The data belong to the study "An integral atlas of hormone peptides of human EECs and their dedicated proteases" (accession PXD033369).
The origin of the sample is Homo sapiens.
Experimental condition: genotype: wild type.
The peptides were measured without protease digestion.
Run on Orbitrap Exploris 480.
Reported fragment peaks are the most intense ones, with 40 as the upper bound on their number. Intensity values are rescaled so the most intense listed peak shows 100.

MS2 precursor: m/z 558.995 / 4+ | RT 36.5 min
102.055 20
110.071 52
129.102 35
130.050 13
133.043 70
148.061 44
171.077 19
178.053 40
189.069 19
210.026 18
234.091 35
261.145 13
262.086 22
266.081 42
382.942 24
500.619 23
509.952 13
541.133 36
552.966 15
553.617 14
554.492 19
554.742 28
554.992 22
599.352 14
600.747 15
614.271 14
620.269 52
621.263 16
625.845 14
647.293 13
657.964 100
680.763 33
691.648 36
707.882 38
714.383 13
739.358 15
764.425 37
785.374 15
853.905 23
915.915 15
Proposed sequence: C(+57.02)TLGRWVC(+57.02)TERPC(+57.02)PGHC(+57.02)S [fairly confident, 90%]
Modified residues: carbamidomethylation on C1, carbamidomethylation on C8, carbamidomethylation on C13 and carbamidomethylation on C17
Calculated monoisotopic mass: 2231.9445 Da
Backbone bonds with an ion: 7 of 17
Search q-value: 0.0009
Protein's organism: Homo sapiens
Measured neutral mass: 2231.951 Da
Order not shown by the fragments: G4-V7, T9-G15, C17-S18
Peak labels: 102.055 = E immonium | 110.071 = H immonium | 133.043 = a1 | 234.091 = a2 | 262.086 = b2 | 266.081 = y2 | 554.492 = p-H2O^4+ | 554.742 = p-NH3^4+ | 554.992 = p-NH3^4+ 13C | 600.747 = y10^2+ | 620.269 = y15^3+ | 657.964 = y16^3+ | 680.763 = y11^2+ | 691.648 = y17^3+ | 915.915 = b15^2+